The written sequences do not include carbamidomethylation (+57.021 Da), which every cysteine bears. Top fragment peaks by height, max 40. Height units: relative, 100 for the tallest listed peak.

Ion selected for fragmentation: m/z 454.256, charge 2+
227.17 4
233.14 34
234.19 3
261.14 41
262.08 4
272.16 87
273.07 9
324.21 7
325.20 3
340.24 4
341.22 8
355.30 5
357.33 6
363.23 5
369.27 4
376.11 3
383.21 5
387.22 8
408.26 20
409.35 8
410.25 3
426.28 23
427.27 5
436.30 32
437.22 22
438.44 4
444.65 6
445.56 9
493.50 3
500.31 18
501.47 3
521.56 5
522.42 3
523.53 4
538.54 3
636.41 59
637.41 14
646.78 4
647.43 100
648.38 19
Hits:
* FLFIDPR (95%)
PTMs: none | Source protein: Type II secretion system protein F domain protein (MXAN_4651, Q1D3F6) | Protein positions: 48-54 | Organism: Myxococcus xanthus | Measured neutral mass: 906.497 Da | Order taken from the database: F1-L2, P6-R7
Assigned peaks: y5 at 647.43; y2 at 272.16; b5 at 636.41; b2 at 261.14; a2 at 233.14; b3 at 408.26; y5 isotope at 648.38; y4 at 500.31; b5 isotope at 637.41; precursor-H2O^2 at 445.56; y3 at 387.22; b3 isotope at 409.35; y5^2 at 324.21; y3-H2O at 369.27; y4 isotope at 501.47

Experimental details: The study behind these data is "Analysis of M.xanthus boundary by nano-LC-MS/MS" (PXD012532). The biological source of the sample is Myxococcus xanthus DK 1622. Proteomics of Myxococcus xanthus colony boundaries formed between wild-type DK1622 and the incompatible immunity mutant ΔMXAN_0049 on agar plates. Cells from the boundary zone are compared with cells from non-boundary interaction zones (DK1622 against DK1622 and ΔMXAN_0049 against ΔMXAN_0049), with three biological replicates each. Conditions of this sample: strain: DK1622; material: colony cells from interaction zone; medium: CTT agar (1.5%); pairing: wild type with wild type (non-boundary); genotype: wild type. Digestion protease: trypsin. Acquisition details: instrument LTQ Orbitrap Velos, fragmentation CID. Fragment m/z values are accurate only to about 0.5.